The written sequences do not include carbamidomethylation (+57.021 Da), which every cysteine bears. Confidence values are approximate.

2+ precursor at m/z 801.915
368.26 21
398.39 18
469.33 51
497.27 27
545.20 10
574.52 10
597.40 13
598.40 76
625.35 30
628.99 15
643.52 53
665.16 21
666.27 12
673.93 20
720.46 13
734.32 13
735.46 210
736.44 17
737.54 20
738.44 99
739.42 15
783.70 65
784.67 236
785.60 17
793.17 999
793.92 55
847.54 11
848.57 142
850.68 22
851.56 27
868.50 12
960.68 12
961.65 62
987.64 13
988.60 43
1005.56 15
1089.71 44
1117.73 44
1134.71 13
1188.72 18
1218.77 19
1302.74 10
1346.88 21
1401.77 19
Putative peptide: QQQEQIIHEANVR[Label:13C(6)15N(4)] [very strong]
PTMs: a heavy SILAC label on R13; Formula: C60[13C]6H109N19[15N]4O23; Calculated monoisotopic mass: 1601.8149 Da; Intensity explained: 76%; Backbone bonds with an ion: 7 of 12; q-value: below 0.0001; Source protein: ATP synthase subunit b (atpF, A6QIV1); Location: 99-111; Protein's organism: Staphylococcus aureus; Order not fixed by the main ion series: Q3-E4, A10-R13
Labelled peaks: 469.33 = y4; 598.40 = y5; 735.46 = y6; 848.57 = y7; 961.65 = y8; 1089.71 = y9; 1346.88 = y11; 673.93 = y11^2+; 868.50 = b7; 1005.56 = b8; 665.16 = y11-H2O^2+; 368.26 = b3-NH3; 497.27 = b4-NH3; 625.35 = b5-NH3; 738.44 = b6-NH3; 850.68 = b7-H2O; 851.56 = b7-NH3; 987.64 = b8-H2O; 988.60 = b8-NH3; 1117.73 = b9-NH3; 793.17 = parent-H2O^2+; 736.44 = y6 isotope; 739.42 = b6-NH3 isotope

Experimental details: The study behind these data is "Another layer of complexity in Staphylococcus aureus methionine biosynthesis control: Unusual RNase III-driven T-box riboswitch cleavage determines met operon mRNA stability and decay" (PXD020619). Source species: Staphylococcus aureus subsp. aureus str. Newman. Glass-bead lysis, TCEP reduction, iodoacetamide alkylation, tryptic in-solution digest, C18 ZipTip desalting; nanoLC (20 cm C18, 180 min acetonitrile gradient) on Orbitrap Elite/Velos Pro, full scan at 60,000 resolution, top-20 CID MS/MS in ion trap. The protease here was trypsin. Expect fragment mass errors of up to 0.5 m/z.